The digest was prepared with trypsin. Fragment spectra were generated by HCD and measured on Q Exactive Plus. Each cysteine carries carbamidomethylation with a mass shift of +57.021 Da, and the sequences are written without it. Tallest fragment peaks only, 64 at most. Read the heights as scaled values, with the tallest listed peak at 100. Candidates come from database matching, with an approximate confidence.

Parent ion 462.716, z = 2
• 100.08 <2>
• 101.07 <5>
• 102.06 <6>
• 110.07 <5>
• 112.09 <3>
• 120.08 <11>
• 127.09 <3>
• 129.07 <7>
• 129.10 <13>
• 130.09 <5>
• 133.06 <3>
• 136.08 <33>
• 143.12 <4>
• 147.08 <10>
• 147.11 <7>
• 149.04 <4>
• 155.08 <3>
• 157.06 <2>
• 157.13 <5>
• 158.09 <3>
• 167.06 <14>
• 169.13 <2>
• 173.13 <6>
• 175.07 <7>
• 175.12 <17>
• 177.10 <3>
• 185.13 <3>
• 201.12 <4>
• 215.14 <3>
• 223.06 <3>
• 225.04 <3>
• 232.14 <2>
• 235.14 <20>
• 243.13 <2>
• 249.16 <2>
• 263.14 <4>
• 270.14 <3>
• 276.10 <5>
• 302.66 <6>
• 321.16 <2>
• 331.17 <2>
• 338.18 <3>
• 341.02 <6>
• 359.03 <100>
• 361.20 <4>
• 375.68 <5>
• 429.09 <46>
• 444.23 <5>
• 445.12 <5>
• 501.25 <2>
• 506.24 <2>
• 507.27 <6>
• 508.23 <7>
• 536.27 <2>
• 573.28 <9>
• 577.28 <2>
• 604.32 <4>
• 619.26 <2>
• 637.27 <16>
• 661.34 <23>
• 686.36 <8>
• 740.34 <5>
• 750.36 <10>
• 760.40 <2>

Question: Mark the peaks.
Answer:
175.12 → y1
637.27 → y4
147.08 → a2
750.36 → y5
573.28 → y4-64
686.36 → y5-64
508.23 → y3
175.07 → b2
102.06 → imm(E)
444.23 → y3-64
375.68 → y5^2
361.20 → y2
270.14 → b3-18
158.09 → y1-17
112.09 → imm(R-17)
619.26 → y4-18
157.06 → b2-18

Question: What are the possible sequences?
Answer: SSLEM(+15.99)WR
Confidence: very strong

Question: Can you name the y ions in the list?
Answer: y1, y2, y3, y4 and y5.

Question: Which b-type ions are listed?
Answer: b2.